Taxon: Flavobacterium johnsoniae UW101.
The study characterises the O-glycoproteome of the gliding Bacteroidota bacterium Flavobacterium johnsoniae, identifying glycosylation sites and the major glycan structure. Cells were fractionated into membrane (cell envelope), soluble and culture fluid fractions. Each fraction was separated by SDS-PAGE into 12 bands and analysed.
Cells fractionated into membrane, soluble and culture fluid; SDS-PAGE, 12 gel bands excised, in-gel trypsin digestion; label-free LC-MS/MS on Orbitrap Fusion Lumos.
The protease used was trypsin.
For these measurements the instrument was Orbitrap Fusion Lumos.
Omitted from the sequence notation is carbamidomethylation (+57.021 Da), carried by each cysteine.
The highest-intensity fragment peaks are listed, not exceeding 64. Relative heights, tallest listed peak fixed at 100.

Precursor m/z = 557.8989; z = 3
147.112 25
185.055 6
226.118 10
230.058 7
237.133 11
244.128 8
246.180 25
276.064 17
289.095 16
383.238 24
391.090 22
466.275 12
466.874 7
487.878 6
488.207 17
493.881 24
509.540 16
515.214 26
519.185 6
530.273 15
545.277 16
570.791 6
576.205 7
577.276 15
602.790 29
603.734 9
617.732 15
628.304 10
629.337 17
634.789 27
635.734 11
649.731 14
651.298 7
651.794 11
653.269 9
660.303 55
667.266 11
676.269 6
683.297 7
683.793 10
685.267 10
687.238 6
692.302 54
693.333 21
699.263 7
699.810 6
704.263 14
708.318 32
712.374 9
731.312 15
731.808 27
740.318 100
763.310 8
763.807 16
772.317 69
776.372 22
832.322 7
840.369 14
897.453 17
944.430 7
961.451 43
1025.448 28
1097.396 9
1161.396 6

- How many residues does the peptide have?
  14 residues long.

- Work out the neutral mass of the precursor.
  1670.675 Da [(m/z − 1.00728) × 3].

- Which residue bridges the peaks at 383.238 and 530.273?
  The gap is 147.035, which matches methionine (M) with oxidation, residue mass 147.035.

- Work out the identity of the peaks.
  147.11  y1
246.18  y2
289.10  b3
383.24  y3
391.09  internal CDD
466.28  y4-64
515.21  y12(3+)
519.19  internal CDDK
530.27  y4
545.28  y9-64(2+)
577.28  y9(2+)
602.79  y10-64(2+)
629.34  y5-64
634.79  y10(2+)
660.30  y11-64(2+)
676.27  a7
683.30  y11-18(2+)
683.79  y11-17(2+)
687.24  b7-17
692.30  y11(2+)
693.33  y5
704.26  b7
740.32  y12-64(2+)
763.81  y12-17(2+)
772.32  y12(2+)
776.37  y6-64
832.32  b8
840.37  y6
961.45  y8-64
1025.45  y8

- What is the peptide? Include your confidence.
  GACDDKGQM[Oxidation]YM[Oxidation]HVK
Est. probability: 0.99